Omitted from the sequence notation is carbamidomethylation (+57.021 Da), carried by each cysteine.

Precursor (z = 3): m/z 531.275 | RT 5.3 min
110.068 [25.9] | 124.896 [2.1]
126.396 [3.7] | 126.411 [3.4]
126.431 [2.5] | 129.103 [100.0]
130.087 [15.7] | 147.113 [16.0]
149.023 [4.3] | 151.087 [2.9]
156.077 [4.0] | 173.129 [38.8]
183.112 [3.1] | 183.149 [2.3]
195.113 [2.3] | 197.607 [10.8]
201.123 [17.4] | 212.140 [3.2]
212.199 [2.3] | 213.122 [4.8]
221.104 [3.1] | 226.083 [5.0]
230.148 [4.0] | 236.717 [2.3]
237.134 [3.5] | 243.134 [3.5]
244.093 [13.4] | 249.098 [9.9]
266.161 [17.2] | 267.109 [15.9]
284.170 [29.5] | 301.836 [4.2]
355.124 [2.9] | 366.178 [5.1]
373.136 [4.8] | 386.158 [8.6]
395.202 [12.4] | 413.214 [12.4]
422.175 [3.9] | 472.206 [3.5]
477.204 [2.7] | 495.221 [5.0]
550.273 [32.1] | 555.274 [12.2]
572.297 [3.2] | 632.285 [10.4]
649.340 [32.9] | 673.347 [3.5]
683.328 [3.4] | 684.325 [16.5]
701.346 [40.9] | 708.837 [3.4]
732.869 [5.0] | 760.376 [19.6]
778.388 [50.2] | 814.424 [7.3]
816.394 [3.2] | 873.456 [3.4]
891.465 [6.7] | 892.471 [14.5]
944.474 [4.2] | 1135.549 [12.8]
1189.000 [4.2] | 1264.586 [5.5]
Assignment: KTVENEIEVHEHK
Estimated probability: 99%
Runners-up: -
Modifications: none | Formula: C68H110N20O24 | Bonds covered: 9 of 12 | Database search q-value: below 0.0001 | Source protein: Major facilitator superfamily (MFS) profile domain-containing protein (SMACR_03626, A0A8S9A5Y1) | Protein positions: 504-516 | Species: Sordaria macrospora
Peak annotations: Imm-H (110.068); y1-H2O+ (129.103); y1-NH3+ (130.087); y1+ (147.113); internal TV-CO (173.129); internal TV-H2O (183.112); internal TV (201.123); b2-H2O+ (212.140); b2-NH3+ (213.122); internal EN-H2O (226.083); b2+ (230.148); internal VH (237.134); internal EI (243.134); internal EN (244.093); internal HE-H2O (249.098); y2-H2O+ (266.161); internal HE (267.109); y2+ (284.170); internal ENE-H2O (355.124); internal EVH (366.178); internal ENE (373.136); y3-H2O+ (395.202); y3+ (413.214); internal VENE (472.206); internal EVHE (495.221); y4+ (550.273); b5-NH3+ (555.274); b5+ (572.297); y5+ (649.340); a6+ (673.347); b6-H2O+ (683.328); b6-NH3+ (684.325); b6+ (701.346); y6-H2O+ (760.376); y6+ (778.388); b7+ (814.424); y7-H2O+ (873.456); y7+ (891.465)

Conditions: The sample originates from Sordaria macrospora. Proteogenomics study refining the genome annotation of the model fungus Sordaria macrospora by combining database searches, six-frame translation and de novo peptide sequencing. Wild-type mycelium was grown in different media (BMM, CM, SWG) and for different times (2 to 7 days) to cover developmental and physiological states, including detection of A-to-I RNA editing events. Sample details: strain: R19027 (wild type); genotype: wild type; genome: PRJNA391581; material: mycelium; time: 7 days; medium: BMM liquid medium; method: trypsin digestion, pH 8. Cleaved with trypsin.